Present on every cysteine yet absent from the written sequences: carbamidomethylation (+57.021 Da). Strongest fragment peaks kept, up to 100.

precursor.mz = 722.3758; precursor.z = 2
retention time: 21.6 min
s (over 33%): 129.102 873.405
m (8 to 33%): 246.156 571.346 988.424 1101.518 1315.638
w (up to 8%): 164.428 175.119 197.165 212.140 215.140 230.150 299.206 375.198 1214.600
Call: KTLIDPNATDEAR - 0.99
Modified residues: none | Elemental formula: C60H102N18O23 | Monoisotopic mass: 1442.7365 Da | Precursor error: +0.4 ppm | Matched intensity: 76% | Cleavages seen: 8 of 12 | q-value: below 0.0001
Matched peaks: y1 at 175.119, y2 at 246.156, y3 at 375.198, y8 at 873.405, y9 at 988.424, y10 at 1101.518, y11 at 1214.600, y12 at 1315.638, b2 at 230.150, b5 at 571.346, b2-H2O at 212.140, int(TL) at 215.140

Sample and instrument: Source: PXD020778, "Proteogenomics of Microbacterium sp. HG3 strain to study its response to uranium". Taxonomy: Microbacterium sp. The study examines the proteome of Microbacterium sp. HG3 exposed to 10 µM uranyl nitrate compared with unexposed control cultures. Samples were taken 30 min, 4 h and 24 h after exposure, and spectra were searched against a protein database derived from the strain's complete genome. Sample conditions: strain: HG3. The protease here was trypsin. Measured on Q Exactive HF.